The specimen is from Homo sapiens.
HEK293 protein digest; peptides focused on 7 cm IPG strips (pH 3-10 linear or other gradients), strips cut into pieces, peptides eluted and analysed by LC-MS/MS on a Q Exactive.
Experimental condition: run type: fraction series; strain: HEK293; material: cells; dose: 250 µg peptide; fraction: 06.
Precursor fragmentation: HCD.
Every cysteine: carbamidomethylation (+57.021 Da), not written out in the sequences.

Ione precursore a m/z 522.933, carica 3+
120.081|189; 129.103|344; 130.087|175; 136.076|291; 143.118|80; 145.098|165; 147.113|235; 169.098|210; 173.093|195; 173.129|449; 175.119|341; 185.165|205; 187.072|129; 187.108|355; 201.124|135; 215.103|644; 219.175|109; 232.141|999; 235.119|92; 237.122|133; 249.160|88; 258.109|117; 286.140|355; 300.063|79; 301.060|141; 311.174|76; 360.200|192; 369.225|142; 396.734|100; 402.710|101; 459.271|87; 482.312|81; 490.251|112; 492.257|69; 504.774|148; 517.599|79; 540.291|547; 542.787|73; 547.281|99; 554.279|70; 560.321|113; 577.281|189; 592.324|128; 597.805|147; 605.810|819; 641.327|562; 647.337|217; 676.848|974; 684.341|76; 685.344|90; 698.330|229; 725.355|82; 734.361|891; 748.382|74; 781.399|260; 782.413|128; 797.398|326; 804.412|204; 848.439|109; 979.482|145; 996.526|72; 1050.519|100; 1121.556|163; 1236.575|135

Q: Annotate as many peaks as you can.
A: [(173.129, "int SI-CO"), (175.119, "y1"), (187.072, "int DA"), (187.108, "a2"), (201.124, "int SI"), (215.103, "b2"), (232.141, "y2"), (235.119, "int PH"), (258.109, "int DAA"), (286.140, "b3"), (504.774, "y9 2+"), (540.291, "y10 2+"), (547.281, "y5"), (554.279, "b11 2+"), (605.810, "y11 2+"), (641.327, "y12 2+"), (676.848, "y13 2+"), (684.341, "y6"), (725.355, "y14-H2O 2+"), (734.361, "y14 2+"), (781.399, "y7")]

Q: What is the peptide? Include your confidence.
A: VDAAMAARPHSIDGR (99%)

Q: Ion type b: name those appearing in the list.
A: b2, b3 and b11.